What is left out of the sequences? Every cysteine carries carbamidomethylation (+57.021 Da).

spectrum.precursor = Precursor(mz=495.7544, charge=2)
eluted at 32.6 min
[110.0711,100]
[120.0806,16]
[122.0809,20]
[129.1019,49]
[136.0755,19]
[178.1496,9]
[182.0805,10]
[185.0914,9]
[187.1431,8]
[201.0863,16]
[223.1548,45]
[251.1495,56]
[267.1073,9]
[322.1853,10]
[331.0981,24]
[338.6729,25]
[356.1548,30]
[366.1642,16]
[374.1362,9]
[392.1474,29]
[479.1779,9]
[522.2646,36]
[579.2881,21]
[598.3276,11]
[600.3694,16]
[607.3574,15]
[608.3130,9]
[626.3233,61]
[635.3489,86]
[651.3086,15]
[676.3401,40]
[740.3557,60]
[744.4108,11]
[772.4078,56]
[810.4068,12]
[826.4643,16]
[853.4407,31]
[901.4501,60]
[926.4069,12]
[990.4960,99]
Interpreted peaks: imm(H) (110.0711), y2-H2O (201.0863), a2 (223.1548), b2 (251.1495), HE internal (267.1073), AIH internal (322.1853), y3 (356.1548), b5 (522.2646), a6 (607.3574), b6 (635.3489), y7 (740.3557), a7 (744.4108), b7 (772.4078), y8 (853.4407), b8 (901.4501), precursor (990.4960)
Ranked matches:
1. HLEAAIHEA [0.98]
Mods: none
Elemental formula: C43H67N13O14
Error: +1.2 ppm
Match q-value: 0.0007
Source protein: Methyl-CpG-binding domain protein 5 (MBD5, Q9P267)
Residues: 1453-1461
Observed mass: 989.494 Da
Residues the ladder does not order: E3-A5

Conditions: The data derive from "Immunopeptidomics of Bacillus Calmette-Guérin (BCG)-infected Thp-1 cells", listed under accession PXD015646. The study looks for mycobacterial peptides presented by HLA molecules on THP-1 macrophages infected with BCG, to find new tuberculosis vaccine antigens. HLA class I (W6/32) peptides were eluted from infected cells under several conditions (live or heat-killed BCG, with or without IFN-gamma plus anti-IL10, harvested at 1 or 7 days). Each sample was split into two HPLC fraction pools. Experimental condition: organism: Homo sapiens infected with Mycobacterium bovis BCG; strain: THP-1; material: macrophage-like cells (PMA-differentiated); treatment: infection with BCG-GFP; extract: HLA class I-bound peptides (W6/32 immunoprecipitation); fraction: pooled odd HPLC fractions. The peptides were analyzed without enzymatic digestion. These spectra were measured on Orbitrap Fusion Lumos.